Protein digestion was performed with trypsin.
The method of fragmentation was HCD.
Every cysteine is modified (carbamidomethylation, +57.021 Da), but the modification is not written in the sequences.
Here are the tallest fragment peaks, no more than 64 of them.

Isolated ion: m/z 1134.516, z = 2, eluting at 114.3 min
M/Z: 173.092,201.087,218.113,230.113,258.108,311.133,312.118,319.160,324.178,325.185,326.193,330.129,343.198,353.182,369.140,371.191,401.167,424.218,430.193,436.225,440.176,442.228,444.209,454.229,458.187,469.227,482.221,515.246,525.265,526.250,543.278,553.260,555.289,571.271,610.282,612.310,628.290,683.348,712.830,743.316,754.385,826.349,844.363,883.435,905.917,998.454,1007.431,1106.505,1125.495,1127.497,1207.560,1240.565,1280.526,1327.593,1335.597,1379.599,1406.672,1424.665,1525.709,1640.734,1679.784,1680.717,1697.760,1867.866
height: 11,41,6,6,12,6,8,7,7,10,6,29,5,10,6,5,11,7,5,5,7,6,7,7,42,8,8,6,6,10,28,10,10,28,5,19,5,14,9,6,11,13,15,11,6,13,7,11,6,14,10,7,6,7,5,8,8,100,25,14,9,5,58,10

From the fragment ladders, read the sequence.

A neutral mass of 2267.017 Da follows from the precursor at m/z 1134.516 with charge 2+.

From the C-terminus, the y series, with water plus one proton (19.018) as its origin:
y2 218.113: +199.095 = a gap consistent with A + Q
y3 319.160: +101.047 = T
y5 555.289: +236.129 = a gap consistent with H + V
y6 612.310: +57.021 = G
y7 683.348: +71.038 = A
y8 754.385: +71.037 = A
y9 883.435: +129.050 = E
y10 998.454: +115.019 = D
y11 1127.497: +129.043 = E
y12 1240.565: +113.068 = L/I
y13 1327.593: +87.028 = S
y14 1424.665: +97.072 = P
y15 1525.709: +101.044 = T
y16 1640.734: +115.025 = D
y17 1697.760: +57.026 = G
y19 1867.866: +170.106 = a gap consistent with A + V, or G + L/I
Whole peptide (MH+) minus the last y ion: 400.16 = a gap (residues unknown)

In the b series, reading runs from the N-terminus and begins at a proton (1.007):
b2 201.087: +200.080 = a gap consistent with A + E
b3 330.129: +129.042 = E
b4 401.167: +71.038 = A
b5 458.187: +57.020 = G
b6 571.271: +113.084 = L/I
b7 628.290: +57.019 = G
b8 743.316: +115.026 = D
b9 844.363: +101.047 = T

Reading, N- to C-terminus: [gap 200.080]EAGLGDTPSLEDEAAG[gap 236.129]T[gap 199.095] (unresolved stretches are given as masses). Mass does not tell L from I, so L stands for either.

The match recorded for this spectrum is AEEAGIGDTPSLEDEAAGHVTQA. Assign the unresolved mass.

- AE: calculated 200.080, observed 200.080
- HV: calculated 236.127, observed 236.129
- QA: calculated 199.096, observed 199.095
The whole peptide comes to 2267.019 Da, against 2267.017 measured.

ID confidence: 99%
Fragment ions: 218.113 (y2+ +QA), 319.160 (y3+ +T), 555.289 (y5+ +HV), 612.310 (y6+ +G), 683.348 (y7+ +A), 754.385 (y8+ +A), 883.435 (y9+ +E), 998.454 (y10+ +D), 1127.497 (y11+ +E), 1240.565 (y12+ +L), 1327.593 (y13+ +S), 1424.665 (y14+ +P), 712.830 (y14++), 1525.709 (y15+ +T), 1640.734 (y16+ +D), 1697.760 (y17+ +G), 905.917 (y18++ +I), 1867.866 (y19+ +G), 201.087 (b2+ +AE), 330.129 (b3+ +E), 401.167 (b4+ +A), 458.187 (b5+ +G), 571.271 (b6+ +I), 628.290 (b7+ +G), 743.316 (b8+ +D), 844.363 (b9+ +T), 1406.672 (y14-H2O+), 1680.717 (y17-NH3+), 312.118 (b3-H2O+), 440.176 (b5-H2O+), 553.260 (b6-H2O+), 610.282 (b7-H2O+), 826.349 (b9-H2O+), 173.092 (a2+), 430.193 (a5+), 543.278 (a6+), 1125.495 (precursor-H2O++), 230.113 (int(TQ)), 258.108 (int(EAG)), 371.191 (int(EAGI))